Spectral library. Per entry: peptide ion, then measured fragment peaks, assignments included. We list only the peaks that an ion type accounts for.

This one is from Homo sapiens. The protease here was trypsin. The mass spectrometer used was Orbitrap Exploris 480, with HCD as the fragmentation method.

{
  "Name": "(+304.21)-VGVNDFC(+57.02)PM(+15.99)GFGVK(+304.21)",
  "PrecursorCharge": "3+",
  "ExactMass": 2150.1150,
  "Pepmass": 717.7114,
  "peakList": {"120.080": [740, "imm F"], "205.064": [62, "M(+15.99)G internal"], "217.100": [32, "PM(+15.99)-CO internal"], "230.076": [89, "ND internal"], "245.095": [373, "PM(+15.99) internal"], "262.118": [25, "GFG internal"], "302.116": [231, "PM(+15.99)G internal"], "305.214": [116, "whole tag"], "352.132": [32, "M(+15.99)GF internal"], "376.287": [86, "a1"], "404.282": [344, "b1"], "449.183": [46, "PM(+15.99)GF internal"], "451.319": [802, "y1"], "461.303": [258, "b2"], "496.297": [119, "y7-CH4SO 2+"], "528.296": [182, "y7 2+"], "532.376": [75, "a3"], "550.387": [190, "y2"], "560.371": [368, "b3"], "605.274": [30, "PM(+15.99)GFGV internal"], "607.408": [748, "y3"], "674.414": [178, "b4"], "754.477": [175, "y4"], "789.441": [999, "b5"], "811.497": [501, "y5"], "894.534": [91, "y6-CH4SO"], "908.513": [155, "a6"], "936.508": [419, "b6"], "958.537": [37, "y6"], "991.587": [197, "y7-CH4SO"], "1055.585": [100, "y7"], "1068.545": [241, "a7"], "1079.515": [40, "b7-NH3"], "1096.540": [373, "b7"]}
}
Probability correct: 99%

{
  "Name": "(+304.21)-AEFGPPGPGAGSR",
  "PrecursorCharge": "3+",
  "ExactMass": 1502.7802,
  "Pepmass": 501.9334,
  "peakList": {"120.081": [432, "imm F"], "155.081": [105, "GP internal"], "158.092": [25, "y1-NH3"], "175.119": [122, "y1"], "212.103": [21, "GPG internal"], "226.118": [33, "PGA internal"], "252.134": [42, "GPP internal"], "272.645": [104, "y6 2+"], "283.139": [36, "GPGA internal"], "305.214": [77, "whole tag"], "309.155": [16, "GPPG internal"], "319.172": [26, "y3"], "348.256": [60, "a1"], "349.682": [113, "y8 2+"], "376.251": [134, "b1"], "380.192": [21, "PGPGA internal"], "390.209": [27, "y4"], "398.208": [138, "y9 2+"], "447.230": [90, "y5"], "477.299": [54, "a2"], "505.293": [457, "b2"], "527.256": [30, "y6-NH3"], "544.283": [202, "y6"], "584.277": [42, "y7-NH3"], "601.304": [260, "y7"], "624.367": [68, "a3"], "634.353": [38, "b3-H2O"], "652.361": [168, "b3"], "680.347": [30, "y8-H2O"], "681.331": [64, "y8-NH3"], "681.388": [17, "a4"], "691.372": [76, "b4-H2O"], "698.357": [999, "y8"], "709.383": [722, "b4"], "795.409": [47, "y9"], "852.430": [17, "y10"]}
}
Probability correct: 99%

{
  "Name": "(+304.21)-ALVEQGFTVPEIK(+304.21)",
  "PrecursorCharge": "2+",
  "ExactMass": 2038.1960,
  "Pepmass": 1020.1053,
  "peakList": {"120.081": [81, "imm F"], "227.102": [37, "PE internal"], "305.214": [129, "whole tag"], "340.186": [16, "PEI internal"], "348.256": [51, "a1"], "376.251": [235, "b1"], "451.319": [272, "y1"], "461.339": [33, "a2"], "489.335": [265, "b2"], "560.408": [33, "a3"], "564.403": [133, "y2"], "588.403": [239, "b3"], "689.451": [20, "a4"], "693.445": [20, "y3"], "717.445": [199, "b4"], "790.497": [999, "y4"], "817.508": [21, "a5"], "845.503": [149, "b5"], "889.566": [86, "y5"], "902.525": [130, "b6"], "990.612": [57, "y6"], "1011.098": [24, "parent-H2O 2+"], "1049.593": [149, "b7"], "1122.645": [16, "a8"], "1132.631": [110, "b8-H2O"], "1137.682": [33, "y7"], "1150.641": [191, "b8"], "1194.703": [62, "y8"], "1221.717": [27, "a9"], "1231.699": [167, "b9-H2O"], "1249.710": [139, "b9"], "1322.766": [22, "y9"], "1451.810": [27, "y10"], "1475.803": [24, "b11"], "1550.875": [21, "y11"], "1588.889": [18, "b12"]}
}
Probability correct: 99%

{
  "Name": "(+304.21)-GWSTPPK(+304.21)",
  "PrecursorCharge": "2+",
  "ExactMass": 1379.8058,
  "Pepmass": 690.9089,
  "peakList": {"199.107": [24, "TP internal"], "305.214": [130, "whole tag"], "362.235": [149, "b1"], "451.319": [245, "y1"], "520.319": [81, "a2"], "548.315": [114, "b2"], "548.371": [199, "y2"], "607.353": [28, "a3"], "617.337": [32, "b3-H2O"], "627.412": [27, "y3-H2O"], "635.346": [217, "b3"], "645.424": [999, "y3"], "708.398": [111, "a4"], "718.383": [124, "b4-H2O"], "736.393": [389, "b4"], "746.472": [107, "y4"], "833.503": [56, "y5"], "1019.580": [21, "y6"]}
}
Probability correct: 99%

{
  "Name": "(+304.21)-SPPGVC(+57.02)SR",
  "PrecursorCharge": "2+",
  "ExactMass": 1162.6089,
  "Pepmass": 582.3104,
  "peakList": {"112.087": [191, "imm R-NH3"], "158.092": [217, "y1-NH3"], "175.119": [849, "y1"], "245.124": [108, "y2-NH3"], "305.214": [620, "whole tag"], "364.251": [191, "a1"], "386.691": [116, "y7 2+"], "392.246": [580, "b1"], "405.154": [183, "y3-NH3"], "643.372": [319, "b4"], "658.297": [143, "y6-NH3"], "675.324": [94, "y6"], "714.447": [95, "a5"], "742.441": [286, "b5"], "755.349": [734, "y7-NH3"], "772.375": [999, "y7"]}
}
Probability correct: 98%